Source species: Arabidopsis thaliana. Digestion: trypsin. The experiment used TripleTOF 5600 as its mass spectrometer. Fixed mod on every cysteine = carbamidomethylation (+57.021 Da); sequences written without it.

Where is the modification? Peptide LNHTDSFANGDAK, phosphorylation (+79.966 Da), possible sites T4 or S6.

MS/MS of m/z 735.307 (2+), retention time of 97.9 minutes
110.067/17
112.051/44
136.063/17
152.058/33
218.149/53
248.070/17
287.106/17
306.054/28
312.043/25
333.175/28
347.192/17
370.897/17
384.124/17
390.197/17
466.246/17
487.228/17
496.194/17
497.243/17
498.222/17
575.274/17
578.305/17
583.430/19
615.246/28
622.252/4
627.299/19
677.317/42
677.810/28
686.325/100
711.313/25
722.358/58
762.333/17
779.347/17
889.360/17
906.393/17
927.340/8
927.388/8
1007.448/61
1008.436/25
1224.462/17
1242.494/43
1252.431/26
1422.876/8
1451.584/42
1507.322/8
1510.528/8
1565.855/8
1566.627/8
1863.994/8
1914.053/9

Assigned site S6: LNHTDS[+79.9663]FANGDAK. Checked against b4 at 466.246 and y8 at 889.360: S6 fits, no fit for T4.

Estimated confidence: probable
Peak annotations: y2 +AK at 218.149 | y3 +D at 333.175 | y4 +G at 390.197 | y6 +AN at 575.274 | y7 +F at 722.358 | y8 +S[+79.9663] at 889.360 | y11 +HTD at 1242.494 | b4 at 466.246 | y9-H3PO4 at 906.393 | y10-H3PO4 at 1007.448 | y11-H2O at 1224.462 | precursor-H3PO4^2+ at 686.325